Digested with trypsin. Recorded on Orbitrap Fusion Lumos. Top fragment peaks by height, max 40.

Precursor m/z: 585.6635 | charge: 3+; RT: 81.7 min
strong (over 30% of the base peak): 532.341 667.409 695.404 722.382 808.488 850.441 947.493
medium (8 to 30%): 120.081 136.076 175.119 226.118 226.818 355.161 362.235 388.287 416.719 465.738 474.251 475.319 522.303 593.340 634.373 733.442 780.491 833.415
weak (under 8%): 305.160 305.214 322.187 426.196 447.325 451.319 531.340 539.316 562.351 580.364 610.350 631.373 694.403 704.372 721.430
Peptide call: (tmtpro)-GIGYLPQEASIFR (prob. 99%)
Modifications: a TMTpro tag on the N-terminus | Precursor error: -0.1 ppm | Bonds covered: 11 of 12 | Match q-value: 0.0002 | Measured neutral mass: 1753.969 Da
Interpreted peaks: imm. F = 120.081 | imm. Y = 136.076 | y(1) = 175.119 | int PQ = 226.118 | y(2)-NH3 = 305.160 | intact tag = 305.214 | y(2) = 322.187 | int PQE = 355.161 | b(1) = 362.235 | y(7)-H2O++ = 416.719 | int PQEA = 426.196 | a(2) = 447.325 | y(8)-NH3++ = 465.738 | y(8)++ = 474.251 | b(2) = 475.319 | y(4) = 522.303 | b(3) = 532.341 | y(5) = 593.340 | a(4) = 667.409 | b(4) = 695.404 | y(6)-H2O = 704.372 | y(6) = 722.382 | a(5) = 780.491 | b(5) = 808.488 | y(7)-NH3 = 833.415 | y(7) = 850.441 | y(8) = 947.493